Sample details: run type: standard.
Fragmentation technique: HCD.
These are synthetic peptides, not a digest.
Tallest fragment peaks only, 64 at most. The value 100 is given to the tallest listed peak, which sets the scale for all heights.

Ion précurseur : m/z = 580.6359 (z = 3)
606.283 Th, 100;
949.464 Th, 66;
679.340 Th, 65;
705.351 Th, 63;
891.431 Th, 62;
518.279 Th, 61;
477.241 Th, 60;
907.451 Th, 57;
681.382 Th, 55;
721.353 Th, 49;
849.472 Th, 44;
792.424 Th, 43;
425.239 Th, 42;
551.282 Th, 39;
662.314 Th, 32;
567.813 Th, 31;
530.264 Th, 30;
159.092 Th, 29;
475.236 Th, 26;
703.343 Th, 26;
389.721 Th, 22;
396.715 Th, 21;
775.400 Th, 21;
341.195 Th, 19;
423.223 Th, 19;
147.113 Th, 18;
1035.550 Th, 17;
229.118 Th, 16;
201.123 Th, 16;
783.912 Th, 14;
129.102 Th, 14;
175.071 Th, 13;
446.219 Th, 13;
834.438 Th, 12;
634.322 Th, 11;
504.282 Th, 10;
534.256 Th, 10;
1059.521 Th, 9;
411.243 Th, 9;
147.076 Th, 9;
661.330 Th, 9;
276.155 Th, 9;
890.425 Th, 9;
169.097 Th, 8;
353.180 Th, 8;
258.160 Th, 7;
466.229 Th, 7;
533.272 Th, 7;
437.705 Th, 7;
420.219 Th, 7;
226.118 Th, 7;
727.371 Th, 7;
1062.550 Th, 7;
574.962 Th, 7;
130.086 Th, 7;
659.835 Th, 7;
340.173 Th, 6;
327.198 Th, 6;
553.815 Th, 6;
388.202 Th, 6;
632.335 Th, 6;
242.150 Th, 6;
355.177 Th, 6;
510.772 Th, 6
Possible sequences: {"WRLPQPAWVEGSSAR": "confident, 99%"}
PTMs: none
Formula: C79H118N24O21
Monoisotopic mass: 1738.8903 Da
Error: -2.6 ppm
Matched intensity: 52%
Neutral mass: 1738.886 Da
Residues the ladder does not order: W1-Q5, S12-R15
Ions assigned: 420.219 = y4, 477.241 = y5, 606.283 = y6, 705.351 = y7, 353.180 = y7 2+, 891.431 = y8, 446.219 = y8 2+, 1059.521 = y10, 530.264 = y10 2+, 681.382 = b5, 341.195 = b5 2+, 389.721 = b6 2+, 849.472 = b7, 425.239 = b7 2+, 1035.550 = b8, 518.279 = b8 2+, 567.813 = b9 2+, 632.335 = b10 2+, 437.705 = y8-NH3 2+, 574.962 = precursor-NH3 3+, 169.097 = int(PA), 201.123 = int(VE-CO), 226.118 = int(PQ), 229.118 = int(VE), 355.177 = int(PAW), 159.092 = imm(W)
Looks chimeric with: SSLKSMSLDLQQFEK, 3+, precursor 580.96. Ions: 147.113 = y1, 175.071 = b2, 276.155 = y2, 423.223 = y3, 551.282 = y4, 634.322 = b6, 679.340 = y5, 721.353 = b7, 792.424 = y6, 834.438 = b8, 907.451 = y7, 949.464 = b9, 1062.550 = b10